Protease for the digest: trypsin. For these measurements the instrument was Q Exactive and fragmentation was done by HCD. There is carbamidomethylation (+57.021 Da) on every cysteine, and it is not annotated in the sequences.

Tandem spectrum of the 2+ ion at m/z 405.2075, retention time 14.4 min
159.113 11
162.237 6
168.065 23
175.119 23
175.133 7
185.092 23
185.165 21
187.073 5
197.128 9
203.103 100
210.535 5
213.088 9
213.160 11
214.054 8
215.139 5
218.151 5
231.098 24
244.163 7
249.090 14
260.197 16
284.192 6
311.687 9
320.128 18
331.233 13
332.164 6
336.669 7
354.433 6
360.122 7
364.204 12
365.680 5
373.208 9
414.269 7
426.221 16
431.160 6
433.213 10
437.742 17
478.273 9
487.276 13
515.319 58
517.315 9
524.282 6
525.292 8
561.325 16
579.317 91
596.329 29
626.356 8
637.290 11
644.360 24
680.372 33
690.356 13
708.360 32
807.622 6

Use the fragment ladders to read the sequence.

At charge 2+, a precursor m/z of 405.2075 gives a neutral mass of 808.400 Da.

The y-ion series, read from the C-terminus, with a start of 19.018 (water plus a proton):
y2 260.197: +241.179 = a gap that fits K + L/I (order open)
y3 331.233: +71.036 = A
y4 478.273: +147.040 = M(+15.99)
y5 579.317: +101.044 = T
y6 708.360: +129.043 = E
MH+ exceeds the last y ion by 101.05, corresponding to T

From these steps alone: TETM(ox)A[gap 241.179].

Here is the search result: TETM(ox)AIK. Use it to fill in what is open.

Gap 241.179 -> IK (241.179)
Total: 808.400 Da calculated, 808.400 Da from the precursor.

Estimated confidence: 0.99
Fragment matches: 260.197 is y2 | 331.233 is y3 | 478.273 is y4 | 579.317 is y5 | 708.360 is y6 | 231.098 is b2 | 414.269 is y4-CH4SO | 515.319 is y5-CH4SO | 644.360 is y6-CH4SO | 690.356 is y6-H2O | 213.088 is b2-H2O | 203.103 is a2 | 373.208 is precursor-CH4SO++ | 320.128 is TM(ox)A internal | 332.164 is M(ox)AI internal | 433.213 is TM(ox)AI internal